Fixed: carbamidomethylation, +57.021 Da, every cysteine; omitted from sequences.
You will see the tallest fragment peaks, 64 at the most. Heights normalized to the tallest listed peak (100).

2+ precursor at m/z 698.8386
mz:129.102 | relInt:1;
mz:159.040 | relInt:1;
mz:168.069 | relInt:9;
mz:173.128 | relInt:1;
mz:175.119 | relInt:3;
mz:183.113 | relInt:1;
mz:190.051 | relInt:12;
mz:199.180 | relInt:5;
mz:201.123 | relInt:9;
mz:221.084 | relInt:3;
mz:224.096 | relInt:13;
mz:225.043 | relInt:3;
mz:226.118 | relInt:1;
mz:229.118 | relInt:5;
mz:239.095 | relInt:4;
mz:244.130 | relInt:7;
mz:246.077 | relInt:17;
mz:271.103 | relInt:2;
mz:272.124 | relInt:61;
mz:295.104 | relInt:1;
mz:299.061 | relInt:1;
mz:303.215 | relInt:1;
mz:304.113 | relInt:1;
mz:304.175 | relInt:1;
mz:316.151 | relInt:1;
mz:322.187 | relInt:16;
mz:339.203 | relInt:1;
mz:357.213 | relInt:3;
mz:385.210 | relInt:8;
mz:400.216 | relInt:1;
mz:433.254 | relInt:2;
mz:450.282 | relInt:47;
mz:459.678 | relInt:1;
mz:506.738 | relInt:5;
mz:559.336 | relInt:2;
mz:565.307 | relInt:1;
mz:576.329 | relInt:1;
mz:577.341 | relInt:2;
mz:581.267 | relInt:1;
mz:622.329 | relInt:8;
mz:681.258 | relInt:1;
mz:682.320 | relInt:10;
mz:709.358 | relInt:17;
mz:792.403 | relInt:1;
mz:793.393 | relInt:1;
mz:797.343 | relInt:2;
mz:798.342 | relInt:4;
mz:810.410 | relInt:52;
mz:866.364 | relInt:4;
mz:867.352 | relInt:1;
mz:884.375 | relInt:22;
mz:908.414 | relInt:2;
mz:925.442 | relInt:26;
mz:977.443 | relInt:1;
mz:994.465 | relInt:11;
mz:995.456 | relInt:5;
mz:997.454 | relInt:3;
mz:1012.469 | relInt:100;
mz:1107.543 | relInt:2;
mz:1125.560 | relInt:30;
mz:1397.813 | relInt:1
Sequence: [Carbamyl]-DIISDTSGDFRK
Chance of being right: 0.85
PTMs: carbamylation on the N-terminus; Error: -0.3 ppm; Share of listed intensity explained: 72%; Bond coverage: 10 of 11; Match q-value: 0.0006; Protein: Annexin A2 (Anxa2, P07356); Protein positions: 158-169; Species: Mus musculus; Neutral mass: 1395.663 Da; Order not shown by the fragments: R11-K12
Ion assignments:
| m/z | ion |
|---|---|
| 129.102 | y1-H2O+ |
| 159.040 | b1+ |
| 173.128 | int IS-CO |
| 183.113 | int IS-H2O |
| 201.123 | int IS |
| 244.130 | a2+ |
| 272.124 | b2+ |
| 303.215 | y2+ |
| 304.113 | int SDT |
| 304.175 | int FR |
| 316.151 | int ISD |
| 357.213 | a3+ |
| 385.210 | b3+ |
| 433.254 | y3-NH3+ |
| 450.282 | y3+ |
| 506.738 | y9++ |
| 565.307 | y4+ |
| 622.329 | y5+ |
| 709.358 | y6+ |
| 792.403 | y7-H2O+ |
| 793.393 | y7-NH3+ |
| 810.410 | y7+ |
| 908.414 | y8-NH3+ |
| 925.442 | y8+ |
| 994.465 | y9-H2O+ |
| 1012.469 | y9+ |
| 1107.543 | y10-H2O+ |
| 1125.560 | y10+ |

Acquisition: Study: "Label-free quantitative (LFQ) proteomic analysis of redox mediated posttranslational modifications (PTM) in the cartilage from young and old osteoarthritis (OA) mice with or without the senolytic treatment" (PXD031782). Biological source: Mus musculus. Sample conditions: strain: C57BL/6; material: knee joint cartilage; health: osteoarthritis (anterior cruciate ligament transection). The digesting enzyme was trypsin. MS used: Q Exactive HF.